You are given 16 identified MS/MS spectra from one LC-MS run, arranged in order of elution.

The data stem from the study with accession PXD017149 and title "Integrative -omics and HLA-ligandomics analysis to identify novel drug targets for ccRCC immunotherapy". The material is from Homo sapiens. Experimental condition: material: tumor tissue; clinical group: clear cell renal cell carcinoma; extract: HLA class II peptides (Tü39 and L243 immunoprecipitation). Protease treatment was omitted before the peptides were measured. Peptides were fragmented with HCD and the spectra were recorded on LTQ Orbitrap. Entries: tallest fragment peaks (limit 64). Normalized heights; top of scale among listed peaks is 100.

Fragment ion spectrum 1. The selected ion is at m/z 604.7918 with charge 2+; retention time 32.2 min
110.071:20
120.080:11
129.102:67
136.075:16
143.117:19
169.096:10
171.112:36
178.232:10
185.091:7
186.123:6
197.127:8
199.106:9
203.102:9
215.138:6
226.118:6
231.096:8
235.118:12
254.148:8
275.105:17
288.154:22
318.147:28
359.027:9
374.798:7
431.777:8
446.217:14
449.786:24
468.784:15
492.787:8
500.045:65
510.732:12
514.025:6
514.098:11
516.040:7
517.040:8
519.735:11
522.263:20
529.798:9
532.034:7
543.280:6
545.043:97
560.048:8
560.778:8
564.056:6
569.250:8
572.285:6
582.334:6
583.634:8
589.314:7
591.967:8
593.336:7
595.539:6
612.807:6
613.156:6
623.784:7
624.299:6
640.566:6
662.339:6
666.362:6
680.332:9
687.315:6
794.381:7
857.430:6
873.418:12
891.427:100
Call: AVM[Oxidation]PNGTPHPTA (0.99)
Backbone bonds with an ion: 6 of 11 | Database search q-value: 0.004
Fragment ions: 288.154 y3, 522.263 y5, 680.332 y7, 794.381 y8, 891.427 y9, 446.217 y9 2+, 519.735 y10 2+, 171.112 b2, 318.147 b3, 687.315 b7, 873.418 y9-H2O, 510.732 y10-H2O 2+, 254.148 b3-CH4SO, 143.117 a2, 110.071 H immonium

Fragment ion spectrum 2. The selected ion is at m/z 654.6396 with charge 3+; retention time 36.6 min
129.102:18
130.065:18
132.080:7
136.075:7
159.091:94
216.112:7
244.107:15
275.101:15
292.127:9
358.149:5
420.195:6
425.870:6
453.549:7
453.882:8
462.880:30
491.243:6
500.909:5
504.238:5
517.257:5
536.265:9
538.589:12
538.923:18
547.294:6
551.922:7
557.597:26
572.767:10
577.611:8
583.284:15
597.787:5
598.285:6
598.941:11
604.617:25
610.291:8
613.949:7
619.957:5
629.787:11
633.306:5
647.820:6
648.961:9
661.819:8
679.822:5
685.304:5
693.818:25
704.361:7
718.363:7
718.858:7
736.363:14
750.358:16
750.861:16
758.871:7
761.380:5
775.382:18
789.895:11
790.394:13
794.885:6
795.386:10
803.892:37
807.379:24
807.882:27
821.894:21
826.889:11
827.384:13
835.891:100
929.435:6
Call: RPSAYM[Oxidation]REHNQLNGWS (0.90)
Backbone bonds with an ion: 7 of 15 | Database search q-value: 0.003
Fragment ions: 292.127 y2, 504.238 b8 2+, 572.767 b9 2+, 629.787 b10 2+, 693.818 b11 2+, 750.358 b12 2+, 807.379 b13 2+, 835.891 b14 2+, 685.304 b11-NH3 2+, 826.889 b14-H2O 2+, 827.384 b14-NH3 2+, 633.306 precursor-CH4SO 3+, 648.961 precursor-NH3 3+, 358.149 internal NGW, 136.075 Y immonium, 159.091 W immonium, 750.861 b12 2+ isotope, 807.882 b13 2+ isotope

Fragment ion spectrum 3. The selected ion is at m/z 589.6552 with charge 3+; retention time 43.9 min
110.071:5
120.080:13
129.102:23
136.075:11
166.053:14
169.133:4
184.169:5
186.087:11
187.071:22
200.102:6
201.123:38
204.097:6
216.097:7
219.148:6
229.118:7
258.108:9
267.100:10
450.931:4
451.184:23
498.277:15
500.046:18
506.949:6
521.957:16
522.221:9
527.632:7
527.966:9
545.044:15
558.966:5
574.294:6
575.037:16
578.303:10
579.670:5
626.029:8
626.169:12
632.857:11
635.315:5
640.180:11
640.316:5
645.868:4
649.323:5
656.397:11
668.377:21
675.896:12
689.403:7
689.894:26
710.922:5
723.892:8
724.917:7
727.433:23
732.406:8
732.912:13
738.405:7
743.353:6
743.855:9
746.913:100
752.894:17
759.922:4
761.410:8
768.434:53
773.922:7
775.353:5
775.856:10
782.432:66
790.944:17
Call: DLGERIKERPALNAQG (0.90)
Backbone bonds with an ion: 4 of 15 | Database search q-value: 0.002
Fragment ions: 204.097 y2, 229.118 b2, 689.894 b12 2+, 746.913 b13 2+, 782.432 b14 2+, 186.087 y2-H2O, 187.071 y2-NH3, 258.108 y3-NH3, 668.377 y12-NH3 2+, 732.406 y13-H2O 2+, 761.410 y14-NH3 2+, 738.405 b13-NH3 2+, 773.922 b14-NH3 2+, 201.123 a2, 732.912 y13-H2O 2+ isotope

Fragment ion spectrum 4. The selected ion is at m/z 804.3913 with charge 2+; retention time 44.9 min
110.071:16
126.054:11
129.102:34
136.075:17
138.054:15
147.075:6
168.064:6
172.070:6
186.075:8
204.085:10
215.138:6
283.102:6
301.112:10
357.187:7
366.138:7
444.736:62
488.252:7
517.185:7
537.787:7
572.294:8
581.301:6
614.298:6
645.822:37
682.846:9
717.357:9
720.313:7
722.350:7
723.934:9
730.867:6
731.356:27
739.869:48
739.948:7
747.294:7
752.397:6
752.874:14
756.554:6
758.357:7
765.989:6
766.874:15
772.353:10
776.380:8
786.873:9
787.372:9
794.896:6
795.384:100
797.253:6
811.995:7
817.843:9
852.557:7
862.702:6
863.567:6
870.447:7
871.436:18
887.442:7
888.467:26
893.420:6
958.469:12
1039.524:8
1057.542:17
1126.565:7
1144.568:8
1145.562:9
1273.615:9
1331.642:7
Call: KNMSEFLGEASIPGQ (0.90)
Backbone bonds with an ion: 4 of 14 | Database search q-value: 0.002
Fragment ions: 147.075 y1, 572.294 y6, 758.357 y8, 871.436 y9, 731.356 b14 2+, 722.350 b14-H2O 2+, 795.384 precursor-H2O 2+

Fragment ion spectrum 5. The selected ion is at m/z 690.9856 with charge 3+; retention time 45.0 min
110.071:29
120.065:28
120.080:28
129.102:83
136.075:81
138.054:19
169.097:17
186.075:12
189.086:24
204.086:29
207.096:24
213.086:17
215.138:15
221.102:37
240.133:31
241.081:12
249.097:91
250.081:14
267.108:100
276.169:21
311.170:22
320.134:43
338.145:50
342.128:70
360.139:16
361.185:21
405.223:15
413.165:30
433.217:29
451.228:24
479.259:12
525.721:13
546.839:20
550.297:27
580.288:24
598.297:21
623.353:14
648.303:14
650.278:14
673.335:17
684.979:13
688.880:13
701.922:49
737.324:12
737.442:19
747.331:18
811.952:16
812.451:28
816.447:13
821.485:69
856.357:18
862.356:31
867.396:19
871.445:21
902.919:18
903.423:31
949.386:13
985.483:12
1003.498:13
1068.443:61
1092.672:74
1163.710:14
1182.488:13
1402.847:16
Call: EHALFKYNPDEKNYDST (0.99)
Backbone bonds with an ion: 9 of 16 | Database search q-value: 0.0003
Fragment ions: 120.065 y1, 207.096 y2, 856.357 y7, 1068.443 y9, 1182.488 y10, 737.324 y12 2+, 867.396 y14 2+, 902.919 y15 2+, 267.108 b2, 338.145 b3, 451.228 b4, 598.297 b5, 1003.498 b8, 189.086 y2-H2O, 525.721 y9-H2O 2+, 249.097 b2-H2O, 320.134 b3-H2O, 433.217 b4-H2O, 580.288 b5-H2O, 871.445 b7-H2O, 985.483 b8-H2O, 684.979 precursor-H2O 3+, 213.086 internal PD, 276.169 internal FK, 342.128 internal PDE, 747.331 internal PDEKNY, 110.071 H immonium, 120.080 F immonium, 136.075 Y immonium, 903.423 y15 2+ isotope

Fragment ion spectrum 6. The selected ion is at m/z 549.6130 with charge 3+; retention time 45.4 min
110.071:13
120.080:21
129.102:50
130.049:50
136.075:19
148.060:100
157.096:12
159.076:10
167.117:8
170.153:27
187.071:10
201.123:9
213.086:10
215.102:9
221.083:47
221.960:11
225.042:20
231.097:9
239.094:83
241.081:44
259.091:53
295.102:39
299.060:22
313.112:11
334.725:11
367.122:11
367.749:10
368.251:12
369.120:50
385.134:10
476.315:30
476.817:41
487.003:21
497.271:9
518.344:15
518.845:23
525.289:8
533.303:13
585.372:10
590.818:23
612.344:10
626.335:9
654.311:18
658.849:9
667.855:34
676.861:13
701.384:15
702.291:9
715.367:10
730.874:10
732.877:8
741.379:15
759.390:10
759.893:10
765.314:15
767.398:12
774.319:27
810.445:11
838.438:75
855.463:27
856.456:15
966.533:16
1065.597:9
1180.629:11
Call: EGSEIRLAKVDATEE (0.90)
Backbone bonds with an ion: 4 of 14 | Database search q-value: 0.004
Fragment ions: 148.060 y1, 730.874 y13 2+, 759.390 y14 2+, 187.071 b2, 856.456 b8, 130.049 y1-H2O, 259.091 y2-H2O, 385.134 b4-H2O, 654.311 b6-H2O, 767.398 b7-H2O, 838.438 b8-H2O, 966.533 b9-H2O, 1065.597 b10-H2O, 533.303 b10-H2O 2+, 1180.629 b11-H2O, 590.818 b11-H2O 2+, 626.335 b12-H2O 2+, 676.861 b13-H2O 2+, 741.379 b14-H2O 2+, 159.076 a2, 759.893 y14 2+ isotope

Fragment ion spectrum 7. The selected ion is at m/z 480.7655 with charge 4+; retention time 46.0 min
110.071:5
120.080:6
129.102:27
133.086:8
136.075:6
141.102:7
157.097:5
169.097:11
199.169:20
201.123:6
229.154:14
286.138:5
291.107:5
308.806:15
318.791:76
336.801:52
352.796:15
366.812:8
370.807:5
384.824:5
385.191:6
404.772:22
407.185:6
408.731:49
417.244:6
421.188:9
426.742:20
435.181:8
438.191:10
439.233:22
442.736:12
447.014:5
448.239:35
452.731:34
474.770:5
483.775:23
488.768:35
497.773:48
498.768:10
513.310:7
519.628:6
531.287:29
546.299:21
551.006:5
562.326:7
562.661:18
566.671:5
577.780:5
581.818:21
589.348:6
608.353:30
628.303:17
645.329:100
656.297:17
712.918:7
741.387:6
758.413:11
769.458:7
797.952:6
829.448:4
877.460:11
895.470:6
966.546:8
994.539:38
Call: LSHNRISSVPAINNRLE (0.99)
Backbone bonds with an ion: 8 of 16 | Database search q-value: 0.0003
Fragment ions: 417.244 y3, 531.287 y4, 645.329 y5, 758.413 y6, 829.448 y7, 201.123 b2, 895.470 b8, 448.239 b8 2+, 994.539 b9, 497.773 b9 2+, 546.299 b10 2+, 581.818 b11 2+, 628.303 y5-NH3, 741.387 y6-NH3, 877.460 b8-H2O, 439.233 b8-H2O 2+, 488.768 b9-H2O 2+, 966.546 a9, 385.191 internal NNR, 110.071 H immonium

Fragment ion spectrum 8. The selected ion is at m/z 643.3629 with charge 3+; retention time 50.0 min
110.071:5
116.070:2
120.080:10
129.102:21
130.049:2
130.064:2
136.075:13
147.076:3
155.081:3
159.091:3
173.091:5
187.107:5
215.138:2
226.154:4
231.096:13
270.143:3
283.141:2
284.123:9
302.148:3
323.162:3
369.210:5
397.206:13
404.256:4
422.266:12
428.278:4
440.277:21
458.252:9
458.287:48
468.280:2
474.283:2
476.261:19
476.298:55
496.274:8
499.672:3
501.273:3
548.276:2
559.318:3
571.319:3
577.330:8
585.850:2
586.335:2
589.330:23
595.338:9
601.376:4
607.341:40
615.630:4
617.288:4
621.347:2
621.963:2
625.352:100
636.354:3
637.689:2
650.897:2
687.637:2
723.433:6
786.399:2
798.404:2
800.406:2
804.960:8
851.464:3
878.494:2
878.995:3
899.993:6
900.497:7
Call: ATFYFKIDNVKKARVQ (0.90)
Backbone bonds with an ion: 6 of 15 | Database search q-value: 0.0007
Fragment ions: 147.076 y1, 601.376 y5, 585.850 y10 2+, 723.433 y12 2+, 804.960 y13 2+, 878.494 y14 2+, 173.091 b2, 130.049 y1-NH3, 577.330 y10-NH3 2+, 155.081 b2-H2O, 302.148 b3-H2O, 637.689 precursor-NH3 3+, 120.080 F immonium, 136.075 Y immonium, 878.995 y14 2+ isotope

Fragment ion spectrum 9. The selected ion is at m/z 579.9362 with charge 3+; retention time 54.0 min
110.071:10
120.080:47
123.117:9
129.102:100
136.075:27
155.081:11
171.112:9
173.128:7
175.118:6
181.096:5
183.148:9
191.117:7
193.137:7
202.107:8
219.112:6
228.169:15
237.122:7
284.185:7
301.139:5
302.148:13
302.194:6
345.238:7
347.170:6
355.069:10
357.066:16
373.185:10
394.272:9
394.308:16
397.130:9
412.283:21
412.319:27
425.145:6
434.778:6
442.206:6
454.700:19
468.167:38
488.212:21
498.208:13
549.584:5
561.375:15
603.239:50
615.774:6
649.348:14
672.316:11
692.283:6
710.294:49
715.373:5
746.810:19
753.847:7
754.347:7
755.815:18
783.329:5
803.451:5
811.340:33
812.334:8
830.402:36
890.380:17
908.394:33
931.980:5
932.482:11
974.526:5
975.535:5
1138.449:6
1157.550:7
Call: EEEQPPPTPVSGEEGR (0.90)
Backbone bonds with an ion: 4 of 15 | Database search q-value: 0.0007
Fragment ions: 175.118 y1, 181.096 y3 2+, 830.402 y8, 710.294 b6, 908.394 b8, 692.283 b6-H2O, 890.380 b8-H2O

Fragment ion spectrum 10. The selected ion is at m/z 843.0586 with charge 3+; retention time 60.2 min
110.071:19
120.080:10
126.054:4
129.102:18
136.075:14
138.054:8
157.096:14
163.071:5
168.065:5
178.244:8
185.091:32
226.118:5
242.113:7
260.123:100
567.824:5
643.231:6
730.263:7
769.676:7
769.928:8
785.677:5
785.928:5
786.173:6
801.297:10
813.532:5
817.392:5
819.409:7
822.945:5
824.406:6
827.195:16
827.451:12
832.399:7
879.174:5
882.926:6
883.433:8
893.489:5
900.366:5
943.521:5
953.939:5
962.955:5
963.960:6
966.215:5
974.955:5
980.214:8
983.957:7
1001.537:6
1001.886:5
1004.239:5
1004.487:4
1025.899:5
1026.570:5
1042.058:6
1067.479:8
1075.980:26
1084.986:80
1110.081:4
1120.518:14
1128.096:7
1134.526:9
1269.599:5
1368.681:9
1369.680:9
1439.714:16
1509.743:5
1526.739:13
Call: EDQYYLRVTTVASHTSDSDVPSG (0.90)
Backbone bonds with an ion: 10 of 22 | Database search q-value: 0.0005
Fragment ions: 163.071 y2, 260.123 y3, 1269.599 b10, 1368.681 b11, 1439.714 b12, 1526.739 b13, 832.399 b14 2+, 882.926 b15 2+, 983.957 b17 2+, 1084.986 b19 2+, 1134.526 b20 2+, 242.113 y3-H2O, 974.955 b17-H2O 2+, 1075.980 b19-H2O 2+, 157.096 internal PS-CO, 185.091 internal PS, 110.071 H immonium, 136.075 Y immonium, 883.433 b15 2+ isotope, 1369.680 b11 isotope

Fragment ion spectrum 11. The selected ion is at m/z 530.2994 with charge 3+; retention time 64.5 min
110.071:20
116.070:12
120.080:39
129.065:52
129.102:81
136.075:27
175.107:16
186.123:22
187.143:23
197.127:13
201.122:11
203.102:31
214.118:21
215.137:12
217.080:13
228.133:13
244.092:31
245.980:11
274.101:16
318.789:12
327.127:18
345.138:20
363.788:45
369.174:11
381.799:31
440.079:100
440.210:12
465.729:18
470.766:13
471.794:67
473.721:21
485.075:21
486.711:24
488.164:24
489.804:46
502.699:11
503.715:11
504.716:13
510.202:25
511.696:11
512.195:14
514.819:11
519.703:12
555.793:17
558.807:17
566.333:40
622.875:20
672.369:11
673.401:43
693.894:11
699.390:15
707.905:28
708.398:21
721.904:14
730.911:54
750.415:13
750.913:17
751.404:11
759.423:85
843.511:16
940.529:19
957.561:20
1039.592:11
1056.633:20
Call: AGDTIFNRAKLLNVG (0.90)
Backbone bonds with an ion: 6 of 14 | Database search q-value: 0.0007
Fragment ions: 175.107 y2, 566.333 y10 2+, 622.875 y11 2+, 673.401 y12 2+, 730.911 y13 2+, 759.423 y14 2+, 129.065 b2, 244.092 b3, 345.138 b4, 721.904 y13-H2O 2+, 750.415 y14-H2O 2+, 750.913 y14-NH3 2+, 327.127 b4-H2O, 440.210 b5-H2O, 274.101 internal GDT, 120.080 F immonium

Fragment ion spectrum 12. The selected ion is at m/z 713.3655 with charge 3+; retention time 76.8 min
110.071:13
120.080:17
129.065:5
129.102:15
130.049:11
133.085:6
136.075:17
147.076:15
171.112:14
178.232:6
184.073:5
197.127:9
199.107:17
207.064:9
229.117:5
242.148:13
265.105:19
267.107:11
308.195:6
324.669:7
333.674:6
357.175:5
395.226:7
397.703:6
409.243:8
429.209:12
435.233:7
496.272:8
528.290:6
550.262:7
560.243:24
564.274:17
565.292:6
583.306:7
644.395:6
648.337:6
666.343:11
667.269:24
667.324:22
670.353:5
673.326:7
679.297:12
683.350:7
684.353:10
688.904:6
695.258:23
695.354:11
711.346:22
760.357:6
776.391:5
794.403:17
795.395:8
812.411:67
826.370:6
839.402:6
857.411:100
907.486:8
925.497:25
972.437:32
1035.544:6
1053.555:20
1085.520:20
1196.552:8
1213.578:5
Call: TPPLSSTQLQIDPSLHEFQ (0.99)
Backbone bonds with an ion: 14 of 18 | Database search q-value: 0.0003
Fragment ions: 147.076 y1, 560.243 y4, 673.326 y5, 760.357 y6, 857.411 y7, 429.209 y7 2+, 972.437 y8, 1085.520 y9, 1213.578 y10, 199.107 b2, 409.243 b4, 496.272 b5, 583.306 b6, 684.353 b7, 812.411 b8, 925.497 b9, 1053.555 b10, 129.065 y1-H2O, 130.049 y1-NH3, 839.402 y7-H2O, 1196.552 y10-NH3, 565.292 b6-H2O, 666.343 b7-H2O, 794.403 b8-H2O, 907.486 b9-H2O, 1035.544 b10-H2O, 171.112 a2, 229.117 internal ID, 242.148 internal QL, 267.107 internal HE, 308.195 internal PPL, 357.175 internal QID, 395.226 internal PPLS, 435.233 internal PSLH, 564.274 internal PSLHE, 711.346 internal PSLHEF, 110.071 H immonium, 120.080 F immonium

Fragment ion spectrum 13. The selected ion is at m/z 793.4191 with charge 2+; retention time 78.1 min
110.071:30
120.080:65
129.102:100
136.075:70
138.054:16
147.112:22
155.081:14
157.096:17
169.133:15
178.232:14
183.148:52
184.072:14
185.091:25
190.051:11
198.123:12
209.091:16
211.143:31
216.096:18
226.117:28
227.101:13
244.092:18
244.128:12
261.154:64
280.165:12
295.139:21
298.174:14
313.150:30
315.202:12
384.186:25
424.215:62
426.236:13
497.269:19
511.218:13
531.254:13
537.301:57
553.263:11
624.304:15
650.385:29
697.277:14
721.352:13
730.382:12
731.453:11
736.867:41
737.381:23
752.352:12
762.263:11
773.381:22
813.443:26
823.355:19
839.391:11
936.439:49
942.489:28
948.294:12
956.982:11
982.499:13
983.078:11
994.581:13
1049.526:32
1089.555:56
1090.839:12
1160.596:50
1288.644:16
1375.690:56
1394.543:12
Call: LPSQAFEYILYNK (0.99)
Backbone bonds with an ion: 12 of 12 | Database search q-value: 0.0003
Fragment ions: 147.112 y1, 261.154 y2, 424.215 y3, 537.301 y4, 650.385 y5, 813.443 y6, 942.489 y7, 1089.555 y8, 1160.596 y9, 1288.644 y10, 1375.690 y11, 736.867 y12 2+, 211.143 b2, 298.174 b3, 426.236 b4, 497.269 b5, 773.381 b7, 936.439 b8, 1049.526 b9, 129.102 y1-H2O, 244.128 y2-NH3, 280.165 b3-H2O, 183.148 a2, 157.096 internal PS-CO, 185.091 internal PS, 216.096 internal SQ, 295.139 internal PSQ-H2O, 313.150 internal PSQ, 384.186 internal PSQA, 511.218 internal AFEY, 531.254 internal PSQAF, 553.263 internal FEYI, 120.080 F immonium, 136.075 Y immonium

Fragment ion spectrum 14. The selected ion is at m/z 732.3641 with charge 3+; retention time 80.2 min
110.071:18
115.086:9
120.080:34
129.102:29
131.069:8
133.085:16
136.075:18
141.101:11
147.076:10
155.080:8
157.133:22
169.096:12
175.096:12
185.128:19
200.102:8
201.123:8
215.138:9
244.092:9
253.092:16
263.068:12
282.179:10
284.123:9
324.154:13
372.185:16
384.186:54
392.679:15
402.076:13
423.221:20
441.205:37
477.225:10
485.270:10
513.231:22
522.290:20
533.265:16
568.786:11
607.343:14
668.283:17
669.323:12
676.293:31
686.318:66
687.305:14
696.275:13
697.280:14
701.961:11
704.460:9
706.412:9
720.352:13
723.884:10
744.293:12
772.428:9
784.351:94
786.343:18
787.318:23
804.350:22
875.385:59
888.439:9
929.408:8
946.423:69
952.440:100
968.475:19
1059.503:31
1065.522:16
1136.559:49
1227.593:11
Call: LAPPEVVM[Oxidation]DPALAAQYEHDL (0.99)
Backbone bonds with an ion: 13 of 19 | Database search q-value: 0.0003
Fragment ions: 384.186 y3, 513.231 y4, 676.293 y5, 804.350 y6, 875.385 y7, 946.423 y8, 1059.503 y9, 1227.593 y11, 185.128 b2, 282.179 b3, 607.343 b6, 706.412 b7, 968.475 b9, 1065.522 b10, 1136.559 b11, 786.343 y6-H2O, 787.318 y6-NH3, 157.133 a2, 141.101 internal AP-CO, 169.096 internal AP, 200.102 internal AQ, 253.092 internal HD, 263.068 internal M[Oxidation]D, 284.123 internal DPA, 324.154 internal PPE, 423.221 internal PPEV, 522.290 internal PPEVV, 669.323 internal PPEVVM[Oxidation], 110.071 H immonium, 136.075 Y immonium

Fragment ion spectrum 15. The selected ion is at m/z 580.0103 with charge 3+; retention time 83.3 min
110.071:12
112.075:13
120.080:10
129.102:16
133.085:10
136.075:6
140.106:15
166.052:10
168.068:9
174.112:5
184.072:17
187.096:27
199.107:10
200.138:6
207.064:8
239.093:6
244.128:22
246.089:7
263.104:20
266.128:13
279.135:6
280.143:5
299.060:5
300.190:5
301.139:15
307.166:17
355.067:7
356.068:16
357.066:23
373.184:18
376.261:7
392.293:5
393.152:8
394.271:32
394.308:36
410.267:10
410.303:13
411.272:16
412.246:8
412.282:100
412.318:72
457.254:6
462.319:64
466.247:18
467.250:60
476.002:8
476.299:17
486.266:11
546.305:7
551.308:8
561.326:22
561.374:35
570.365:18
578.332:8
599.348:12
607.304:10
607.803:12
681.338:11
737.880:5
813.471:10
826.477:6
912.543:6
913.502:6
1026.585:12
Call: LPLRFWVNILKNPQ (0.90)
Backbone bonds with an ion: 6 of 13 | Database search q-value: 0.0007
Fragment ions: 244.128 y2, 486.266 y4, 599.348 y5, 826.477 y7, 813.471 b6, 912.543 b7, 1026.585 b8, 462.319 b4-H2O, 561.326 b9-H2O 2+, 120.080 F immonium

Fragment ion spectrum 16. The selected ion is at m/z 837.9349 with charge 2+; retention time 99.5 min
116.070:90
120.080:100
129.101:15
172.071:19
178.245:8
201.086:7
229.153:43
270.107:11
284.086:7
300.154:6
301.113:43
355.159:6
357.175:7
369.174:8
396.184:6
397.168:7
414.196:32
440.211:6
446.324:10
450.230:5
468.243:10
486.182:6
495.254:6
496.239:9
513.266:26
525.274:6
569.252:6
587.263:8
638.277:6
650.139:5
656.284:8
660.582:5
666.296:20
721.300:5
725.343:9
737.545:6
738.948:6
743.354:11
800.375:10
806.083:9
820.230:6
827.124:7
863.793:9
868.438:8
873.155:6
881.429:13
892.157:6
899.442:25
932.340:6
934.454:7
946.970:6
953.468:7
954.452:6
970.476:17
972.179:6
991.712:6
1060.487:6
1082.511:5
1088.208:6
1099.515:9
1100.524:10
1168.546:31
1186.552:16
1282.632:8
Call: NGELVTEGVAESLFLP (0.99)
Backbone bonds with an ion: 12 of 15 | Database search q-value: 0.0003
Fragment ions: 116.070 y1, 229.153 y2, 172.071 b2, 301.113 b3, 414.196 b4, 513.266 b5, 743.354 b7, 800.375 b8, 899.442 b9, 970.476 b10, 1099.515 b11, 1186.552 b12, 284.086 b3-NH3, 396.184 b4-H2O, 397.168 b4-NH3, 495.254 b5-H2O, 496.239 b5-NH3, 725.343 b7-H2O, 881.429 b9-H2O, 1168.546 b12-H2O, 201.086 internal AE, 300.154 internal GEL, 357.175 internal EGVA, 120.080 F immonium, 1100.524 b11 isotope